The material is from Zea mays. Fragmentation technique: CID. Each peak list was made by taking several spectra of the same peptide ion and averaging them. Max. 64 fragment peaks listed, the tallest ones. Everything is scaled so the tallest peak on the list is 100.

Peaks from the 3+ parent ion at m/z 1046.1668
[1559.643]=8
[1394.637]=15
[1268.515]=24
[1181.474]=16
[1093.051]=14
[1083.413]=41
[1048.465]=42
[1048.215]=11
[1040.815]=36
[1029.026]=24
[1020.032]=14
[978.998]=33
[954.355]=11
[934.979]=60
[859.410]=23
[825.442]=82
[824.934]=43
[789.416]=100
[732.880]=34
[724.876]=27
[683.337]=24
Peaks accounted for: 954.36 y8, 1181.47 y10, 1268.52 y11, 1559.64 y14, 683.34 b12 2+, 732.88 b13 2+, 789.42 b14 2+, 824.93 b15 2+, 934.98 b17 2+, 825.44 b15 2+ 13C
Peptide call: HRPAPDIISYNTVLAGYSVQDDEDEFGK, 90%
Mods: none
Molecular formula: C138H206N36O48
Theoretical neutral mass: 3135.4785 Da
Explained intensity: 59%
Residues the ladder does not order: H1-T12, G16-Y17, V19-Q20, D21-K28